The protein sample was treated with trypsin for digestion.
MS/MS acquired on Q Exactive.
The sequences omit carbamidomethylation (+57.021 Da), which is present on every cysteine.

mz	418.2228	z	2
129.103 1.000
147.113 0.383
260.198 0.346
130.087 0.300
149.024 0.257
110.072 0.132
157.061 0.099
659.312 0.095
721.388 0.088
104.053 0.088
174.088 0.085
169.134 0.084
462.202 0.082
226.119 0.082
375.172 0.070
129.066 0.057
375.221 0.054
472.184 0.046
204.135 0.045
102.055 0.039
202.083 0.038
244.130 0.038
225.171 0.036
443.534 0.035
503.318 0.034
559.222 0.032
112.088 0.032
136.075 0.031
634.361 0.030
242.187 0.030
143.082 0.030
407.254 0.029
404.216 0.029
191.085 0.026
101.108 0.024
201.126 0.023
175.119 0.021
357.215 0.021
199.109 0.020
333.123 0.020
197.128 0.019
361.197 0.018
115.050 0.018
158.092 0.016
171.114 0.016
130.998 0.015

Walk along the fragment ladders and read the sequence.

Neutral precursor mass: 834.431 Da, from m/z 418.2228 at charge 2+.

From a start of water plus a proton (19.018), the y ions read from the C-terminal end:
y1 147.113: +128.095 = K
y2 260.198: +113.085 = L/I
y3 375.221: +115.023 = D
y4 503.318: +128.097 = K
y5 634.361: +131.043 = M
y6 721.388: +87.027 = S
Gap from the last y ion to MH+: 114.05 = N

b ions read from the N-terminal end; the starting point is a proton (1.007):
b2 202.083: +201.076 = maybe N + S; order not shown
b3 333.123: +131.040 = M

The match is NSMKDLK (calculated mass 834.427 Da). The mass differences alone cannot distinguish L from I.

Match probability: 0.99
Annotated peaks: 101.11 imm(K), 104.05 imm(M), 129.10 y1-H2O, 130.09 y1-NH3, 147.11 y1, 174.09 a2, 202.08 b2, 242.19 y2-H2O, 260.20 y2, 333.12 b3, 357.22 y3-H2O, 361.20 y6^2+, 375.17 internal-MKD, 375.22 y3, 462.20 internal-SMKD, 503.32 y4, 559.22 b5-NH3, 634.36 y5, 721.39 y6